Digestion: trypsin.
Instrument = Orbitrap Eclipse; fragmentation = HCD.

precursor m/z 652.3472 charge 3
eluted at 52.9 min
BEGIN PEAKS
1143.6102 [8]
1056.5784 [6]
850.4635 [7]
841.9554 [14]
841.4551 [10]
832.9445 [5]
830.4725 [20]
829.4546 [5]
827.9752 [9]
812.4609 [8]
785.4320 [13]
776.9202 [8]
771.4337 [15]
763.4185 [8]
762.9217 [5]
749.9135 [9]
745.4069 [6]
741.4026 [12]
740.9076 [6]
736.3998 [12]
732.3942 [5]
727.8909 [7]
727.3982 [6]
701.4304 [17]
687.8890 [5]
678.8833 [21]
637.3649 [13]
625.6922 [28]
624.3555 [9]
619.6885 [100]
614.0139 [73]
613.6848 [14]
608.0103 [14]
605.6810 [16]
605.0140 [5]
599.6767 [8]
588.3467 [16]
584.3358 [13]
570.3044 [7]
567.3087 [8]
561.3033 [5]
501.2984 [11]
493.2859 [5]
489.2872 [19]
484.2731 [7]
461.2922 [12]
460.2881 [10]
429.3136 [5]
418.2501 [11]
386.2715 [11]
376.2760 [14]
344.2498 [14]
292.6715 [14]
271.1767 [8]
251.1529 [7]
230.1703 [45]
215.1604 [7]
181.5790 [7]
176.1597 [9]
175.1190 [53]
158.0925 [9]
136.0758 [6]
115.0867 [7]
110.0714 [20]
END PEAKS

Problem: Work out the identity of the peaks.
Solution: [(158.0925, "y1-NH3+"), (175.1190, "y1+"), (230.1703, "intact tag"), (251.1529, "b2++"), (271.1767, "y2-NH3+"), (292.6715, "b3-H3PO4++"), (386.2715, "b1+"), (460.2881, "y4+"), (484.2731, "b2-NH3+"), (501.2984, "b2+"), (584.3358, "b3-H3PO4+"), (588.3467, "y5+"), (619.6885, "parent-H3PO4+++"), (637.3649, "y11++"), (678.8833, "y12-H3PO4++"), (701.4304, "y6+"), (736.3998, "y13-H3PO4++"), (749.9135, "b11-H3PO4++"), (785.4320, "b12-H3PO4++"), (812.4609, "y7-H2O+"), (830.4725, "y7+"), (1056.5784, "y9-NH3+"), (1143.6102, "y10-NH3+")]

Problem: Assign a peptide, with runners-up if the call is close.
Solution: (+229.16)-RDT(+79.97)LSSREIQTAIR
Confidence: 99%

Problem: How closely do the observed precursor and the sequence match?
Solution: Error in ppm: -0.1 (calculated m/z 652.3473).

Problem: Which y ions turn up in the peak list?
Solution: y1, y4, y5, y6, y7 and y11.